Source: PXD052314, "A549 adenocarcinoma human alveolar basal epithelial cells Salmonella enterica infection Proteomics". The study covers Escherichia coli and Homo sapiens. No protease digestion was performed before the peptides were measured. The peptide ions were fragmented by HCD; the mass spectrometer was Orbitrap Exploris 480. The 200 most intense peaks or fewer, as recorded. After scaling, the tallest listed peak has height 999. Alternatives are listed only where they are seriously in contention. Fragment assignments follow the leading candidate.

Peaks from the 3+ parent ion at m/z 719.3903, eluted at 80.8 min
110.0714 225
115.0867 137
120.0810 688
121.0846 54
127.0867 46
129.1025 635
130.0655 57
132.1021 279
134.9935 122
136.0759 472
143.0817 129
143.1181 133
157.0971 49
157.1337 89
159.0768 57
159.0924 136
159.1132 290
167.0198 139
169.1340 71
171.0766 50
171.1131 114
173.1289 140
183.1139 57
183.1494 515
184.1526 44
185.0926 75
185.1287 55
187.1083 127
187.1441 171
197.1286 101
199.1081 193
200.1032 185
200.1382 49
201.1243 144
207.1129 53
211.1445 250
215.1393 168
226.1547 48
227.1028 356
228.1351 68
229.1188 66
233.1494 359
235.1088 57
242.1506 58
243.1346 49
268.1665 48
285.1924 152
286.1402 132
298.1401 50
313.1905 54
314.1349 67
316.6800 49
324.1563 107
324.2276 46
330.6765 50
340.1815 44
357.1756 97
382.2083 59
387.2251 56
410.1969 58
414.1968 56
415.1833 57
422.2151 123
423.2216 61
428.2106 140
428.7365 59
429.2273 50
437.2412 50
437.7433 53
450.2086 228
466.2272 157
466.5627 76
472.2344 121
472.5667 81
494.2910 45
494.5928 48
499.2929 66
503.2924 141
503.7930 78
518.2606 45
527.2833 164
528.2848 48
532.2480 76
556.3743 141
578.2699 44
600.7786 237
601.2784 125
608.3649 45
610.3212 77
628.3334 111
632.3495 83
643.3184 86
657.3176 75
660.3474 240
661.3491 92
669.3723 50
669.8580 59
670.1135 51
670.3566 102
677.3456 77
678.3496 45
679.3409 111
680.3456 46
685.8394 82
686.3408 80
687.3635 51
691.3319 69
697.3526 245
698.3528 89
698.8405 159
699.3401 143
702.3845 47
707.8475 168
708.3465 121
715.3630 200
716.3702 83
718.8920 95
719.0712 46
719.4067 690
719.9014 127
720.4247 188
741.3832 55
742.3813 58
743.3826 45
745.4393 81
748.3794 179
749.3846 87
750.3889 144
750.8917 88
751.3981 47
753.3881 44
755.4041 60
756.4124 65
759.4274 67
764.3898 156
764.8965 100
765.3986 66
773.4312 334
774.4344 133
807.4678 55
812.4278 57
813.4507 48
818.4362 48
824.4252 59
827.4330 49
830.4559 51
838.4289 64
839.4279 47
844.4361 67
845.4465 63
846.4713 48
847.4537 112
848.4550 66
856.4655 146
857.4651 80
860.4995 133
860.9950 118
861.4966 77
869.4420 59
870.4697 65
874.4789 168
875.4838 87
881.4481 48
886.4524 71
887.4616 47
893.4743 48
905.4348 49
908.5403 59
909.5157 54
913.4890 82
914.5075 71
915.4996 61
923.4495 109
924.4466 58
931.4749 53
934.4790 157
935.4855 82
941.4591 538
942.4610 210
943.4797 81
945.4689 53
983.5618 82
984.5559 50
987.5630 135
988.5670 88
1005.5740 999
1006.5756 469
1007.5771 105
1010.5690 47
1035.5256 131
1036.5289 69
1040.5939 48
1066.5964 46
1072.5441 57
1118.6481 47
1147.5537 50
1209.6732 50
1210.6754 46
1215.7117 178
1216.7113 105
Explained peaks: 132.1021 y1; 233.1494 y2; 556.3743 y5; 807.4678 y7; 1005.5740 y9; 503.2924 y9(2+); 1118.6481 y10; 1215.7117 y11; 608.3649 y11(2+); 143.0817 b2; 200.1032 b3; 313.1905 b4; 428.2106 b5; 527.2833 b6; 628.3334 b7; 715.3630 b8; 941.4591 b10; 215.1393 y2-H2O; 987.5630 y9-H2O; 756.4124 y14-NH3(2+); 856.4655 y16-NH3(2+); 913.4890 y17-H2O(2+); 610.3212 b7-H2O; 697.3526 b8-H2O; 923.4495 b10-H2O; 115.0867 a2; 285.1924 a4; 687.3635 a8; 242.1506 internal AGL; 286.1402 internal GLD; 314.1349 internal SPE; 324.1563 internal PEP; 324.2276 internal PLL; 357.1756 internal AGLD; 415.1833 internal TSPE; 437.2412 internal PEPL; 450.2086 internal PTNH; 660.3474 internal PLPTNH; 110.0714 H immonium; 503.7930 y9(2+) isotope; 528.2848 b6 isotope; 661.3491 internal PLPTNH isotope; 698.3528 b8-H2O isotope; 716.3702 b8 isotope; 924.4466 b10-H2O isotope; 942.4610 b10 isotope; 988.5670 y9-H2O isotope; 1006.5756 y9 isotope; 1007.5771 y9 2nd isotope; 1216.7113 y11 isotope
Leading candidate: AAGLDVTSPEPLPTNHPLLTL
Assignment confidence: almost certain
Could also be: nothing close
Formula: C97H158N24O31
Calculated mass: 2155.1525 Da
Error: -1.6 ppm
Explained intensity: 34%
From protein: Glyoxylate reductase/hydroxypyruvate reductase (GRHPR, Q9UBQ7)
Residues: 265-285
Species: Homo sapiens
Order taken from the database: P9-E10, P13-T14, N15-H16, P17-L19